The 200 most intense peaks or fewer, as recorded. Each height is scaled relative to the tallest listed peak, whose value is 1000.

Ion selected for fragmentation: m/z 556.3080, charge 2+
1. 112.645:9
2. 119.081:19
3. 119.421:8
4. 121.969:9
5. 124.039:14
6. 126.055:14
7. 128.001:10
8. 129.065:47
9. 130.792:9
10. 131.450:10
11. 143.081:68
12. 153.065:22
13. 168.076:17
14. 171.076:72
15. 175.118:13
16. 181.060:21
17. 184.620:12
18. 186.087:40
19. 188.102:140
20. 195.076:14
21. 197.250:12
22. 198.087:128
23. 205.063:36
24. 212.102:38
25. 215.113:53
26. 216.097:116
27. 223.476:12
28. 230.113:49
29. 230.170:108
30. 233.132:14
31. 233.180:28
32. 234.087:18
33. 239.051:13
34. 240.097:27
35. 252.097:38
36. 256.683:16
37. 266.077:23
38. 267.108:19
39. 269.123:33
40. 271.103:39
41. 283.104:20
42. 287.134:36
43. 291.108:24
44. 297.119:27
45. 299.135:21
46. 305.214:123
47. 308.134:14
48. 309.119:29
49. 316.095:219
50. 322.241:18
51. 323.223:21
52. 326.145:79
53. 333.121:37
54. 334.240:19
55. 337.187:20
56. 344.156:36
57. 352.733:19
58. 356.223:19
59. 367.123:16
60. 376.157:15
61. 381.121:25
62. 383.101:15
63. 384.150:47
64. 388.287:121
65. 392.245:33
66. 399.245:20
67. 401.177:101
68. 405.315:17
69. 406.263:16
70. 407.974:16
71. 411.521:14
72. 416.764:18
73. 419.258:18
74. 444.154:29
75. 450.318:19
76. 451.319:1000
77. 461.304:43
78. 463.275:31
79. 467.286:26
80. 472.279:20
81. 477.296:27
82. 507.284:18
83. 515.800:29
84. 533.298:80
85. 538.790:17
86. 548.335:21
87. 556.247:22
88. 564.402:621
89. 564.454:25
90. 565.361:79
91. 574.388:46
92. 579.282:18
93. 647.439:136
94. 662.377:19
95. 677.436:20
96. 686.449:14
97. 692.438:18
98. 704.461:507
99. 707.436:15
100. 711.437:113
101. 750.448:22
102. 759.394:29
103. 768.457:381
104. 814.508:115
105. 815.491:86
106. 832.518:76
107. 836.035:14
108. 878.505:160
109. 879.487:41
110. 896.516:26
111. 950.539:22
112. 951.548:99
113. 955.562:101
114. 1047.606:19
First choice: NTQGM[+15.9949]LK[+304.2071] [confident]
Mass error: -1.2 ppm; Bonds covered: 5 of 6; Protein: Myosin-4 (Myh4, Q5SX39); Taxon: Mus musculus; Measured neutral mass: 1110.601 Da; Order not shown by the fragments: N1-T2
Annotated peaks: 186.087 internal QG | 188.102 a2 | 198.087 b2-18 | 205.063 internal GM[+15.9949] | 212.102 internal TQ-18 | 216.097 b2 | 230.113 internal TQ | 269.123 internal TQG-18 | 287.134 internal TQG | 305.214 whole tag | 326.145 b3-18 | 333.121 internal QGM[+15.9949] | 344.156 b3 | 384.150 b4-17 | 401.177 b4 | 451.319 y1 | 564.402 y2 | 647.439 y3-64 | 704.461 y4-64 | 711.437 y3 | 750.448 y4-18 | 768.457 y4 | 832.518 y5-64 | 879.487 y5-17 | 896.516 y5

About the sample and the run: Organism(s): Mus musculus. Experimental condition: strain: C57BL/6J; genotype: wild type; mixed in run: ages 6, 15, 24 and 30 months. For digestion, trypsin was used. The instrument used was Orbitrap Fusion Lumos.